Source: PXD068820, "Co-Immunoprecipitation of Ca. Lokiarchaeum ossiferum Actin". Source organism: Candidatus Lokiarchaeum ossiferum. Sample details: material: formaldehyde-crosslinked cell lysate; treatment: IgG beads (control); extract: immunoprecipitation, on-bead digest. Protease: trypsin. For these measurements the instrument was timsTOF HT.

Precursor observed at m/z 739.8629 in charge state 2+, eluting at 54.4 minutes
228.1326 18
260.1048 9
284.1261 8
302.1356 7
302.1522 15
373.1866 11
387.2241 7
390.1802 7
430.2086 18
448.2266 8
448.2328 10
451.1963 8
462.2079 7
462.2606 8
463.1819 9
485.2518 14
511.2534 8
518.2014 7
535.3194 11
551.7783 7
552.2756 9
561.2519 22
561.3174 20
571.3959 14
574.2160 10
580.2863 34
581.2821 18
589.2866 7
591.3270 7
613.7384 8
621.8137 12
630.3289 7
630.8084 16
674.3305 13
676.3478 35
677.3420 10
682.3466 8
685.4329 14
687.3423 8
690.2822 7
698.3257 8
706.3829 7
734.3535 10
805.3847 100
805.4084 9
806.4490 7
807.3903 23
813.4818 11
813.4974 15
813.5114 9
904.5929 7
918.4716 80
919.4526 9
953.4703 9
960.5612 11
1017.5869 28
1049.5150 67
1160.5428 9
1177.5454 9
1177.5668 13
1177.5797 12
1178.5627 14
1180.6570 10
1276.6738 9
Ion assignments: y6 805.38, y7 918.47, y8 1049.52, y5 676.35, y9-H2O(2+) 580.29, b5 561.25, y4 561.32, b4 430.21, internal VQ 228.13, b3 302.15, y9 13C 1178.56, y9 1177.57, b6 674.33, internal QMI 373.19, y3 448.23, internal QM 260.10, y9-NH3 1160.54, y9(2+) 589.29
Proposed peptide: AMVQMIEDIC[Carbamidomethyl]LR [confident]
Modifications: carbamidomethylation on C10; Chemical formula: C61H107N17O19S3; Matched intensity: 51%; Bond coverage: 7 of 11; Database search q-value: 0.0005; Source protein: Tungsten-containing aldehyde ferredoxin oxidoreductase (NEF87_000184, A0ABY6HK49); Protein positions: 390-401